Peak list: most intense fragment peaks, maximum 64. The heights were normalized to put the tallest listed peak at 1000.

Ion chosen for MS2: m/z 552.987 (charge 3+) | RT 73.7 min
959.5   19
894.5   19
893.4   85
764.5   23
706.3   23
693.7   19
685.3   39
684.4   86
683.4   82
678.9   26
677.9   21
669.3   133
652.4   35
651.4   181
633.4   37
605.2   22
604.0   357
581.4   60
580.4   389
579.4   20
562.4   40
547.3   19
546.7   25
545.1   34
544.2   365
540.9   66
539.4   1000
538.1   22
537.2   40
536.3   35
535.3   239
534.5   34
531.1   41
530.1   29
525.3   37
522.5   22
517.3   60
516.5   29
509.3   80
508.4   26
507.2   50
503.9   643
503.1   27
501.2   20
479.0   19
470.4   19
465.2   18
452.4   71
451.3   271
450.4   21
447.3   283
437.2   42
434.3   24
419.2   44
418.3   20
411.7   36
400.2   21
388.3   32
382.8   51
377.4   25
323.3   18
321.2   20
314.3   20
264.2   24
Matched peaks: 451.3 [y1 +K(+304.21)], 580.4 [y2 +E], 651.4 [y3 +A], 764.5 [y4 +L], 893.4 [b6], 447.3 [b6^2], 503.9 [b7^2 +L], 539.4 [b8^2 +A], 604.0 [b9^2 +E], 562.4 [y2-18], 452.4 [y1 M+1], 581.4 [y2 M+1], 652.4 [y3 M+1], 894.5 [b6 M+1]
Peptide candidates: {"(+304.21)-SMDALALAEK(+304.21)": "98%"}
Elemental formula: C60[13C]14H127N13[15N]4O22S
Calculated monoisotopic mass: 1655.9413 Da
Matched intensity: 60%
Neutral mass: 1655.939 Da

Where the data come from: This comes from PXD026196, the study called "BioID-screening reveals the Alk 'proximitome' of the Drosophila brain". Taxonomy: Drosophila melanogaster. Sample conditions: material: larval brain; extract: streptavidin pull-down of biotinylated proteins. Protein digestion was performed with trypsin. Instrument: Orbitrap Fusion Lumos (fragmentation by CID). Low-resolution MS/MS; allow 0.5 m/z on fragment masses.